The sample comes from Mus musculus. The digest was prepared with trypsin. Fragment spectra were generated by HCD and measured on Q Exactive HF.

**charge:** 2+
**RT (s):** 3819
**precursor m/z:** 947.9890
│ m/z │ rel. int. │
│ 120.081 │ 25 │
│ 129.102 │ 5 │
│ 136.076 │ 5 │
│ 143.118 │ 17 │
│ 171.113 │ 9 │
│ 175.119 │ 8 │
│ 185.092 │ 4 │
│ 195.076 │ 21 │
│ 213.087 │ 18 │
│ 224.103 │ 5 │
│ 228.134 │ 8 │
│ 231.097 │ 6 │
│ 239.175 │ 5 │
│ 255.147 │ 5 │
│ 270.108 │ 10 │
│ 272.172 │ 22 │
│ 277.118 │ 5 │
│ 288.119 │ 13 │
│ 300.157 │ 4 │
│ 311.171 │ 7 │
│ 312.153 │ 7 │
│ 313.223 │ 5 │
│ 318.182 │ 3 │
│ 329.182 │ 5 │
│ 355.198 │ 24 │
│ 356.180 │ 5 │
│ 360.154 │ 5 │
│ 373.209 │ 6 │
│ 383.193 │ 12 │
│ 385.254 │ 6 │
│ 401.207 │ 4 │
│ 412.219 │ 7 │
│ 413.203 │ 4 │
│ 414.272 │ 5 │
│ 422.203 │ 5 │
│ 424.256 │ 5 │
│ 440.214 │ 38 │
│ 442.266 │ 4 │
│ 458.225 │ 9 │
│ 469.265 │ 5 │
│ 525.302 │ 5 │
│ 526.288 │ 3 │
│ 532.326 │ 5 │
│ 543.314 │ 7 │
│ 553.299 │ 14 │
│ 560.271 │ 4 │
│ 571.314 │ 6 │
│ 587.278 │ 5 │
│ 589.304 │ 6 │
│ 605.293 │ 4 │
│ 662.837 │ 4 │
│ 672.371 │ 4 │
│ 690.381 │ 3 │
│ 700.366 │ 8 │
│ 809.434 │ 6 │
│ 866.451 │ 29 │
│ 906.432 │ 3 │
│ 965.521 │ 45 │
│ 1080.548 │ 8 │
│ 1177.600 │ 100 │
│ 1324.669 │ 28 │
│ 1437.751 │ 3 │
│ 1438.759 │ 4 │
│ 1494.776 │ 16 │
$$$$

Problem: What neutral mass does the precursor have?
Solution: The m/z less the proton mass (1.00728), all multiplied by 2, is 1893.963 Da.

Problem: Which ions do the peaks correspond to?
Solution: 120.08 (immonium F); 136.08 (immonium Y); 143.12 (int GI-CO); 171.11 (int GI); 175.12 (y1); 213.09 (b2-H2O); 228.13 (int GIG); 231.10 (b2); 255.15 (y2-NH3); 270.11 (b3-H2O); 272.17 (y2); 288.12 (b3); 312.15 (int PDV); 318.18 (int GLF); 329.18 (int TGIG); 360.15 (int FPD); 373.21 (a4); 383.19 (b4-H2O); 385.25 (y3); 401.21 (b4); 440.21 (b5-H2O); 458.23 (b5); 532.33 (y4); 543.31 (a6); 553.30 (b6-H2O); 571.31 (b6); 589.30 (y11^2+); 662.84 (y12^2+); 700.37 (b7-H2O); 809.43 (y7); 866.45 (y8); 965.52 (y9); 1080.55 (y10); 1177.60 (y11); 1324.67 (y12); 1437.75 (y13); 1438.76 (y13 13C); 1494.78 (y14)

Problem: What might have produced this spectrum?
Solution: ETGIGLFPDVGGGYFLPR (confidence 0.99)

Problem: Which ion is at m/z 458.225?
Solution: It is b5 at m/z 458.225: the first 5 residues (ETGIG), charge 1+.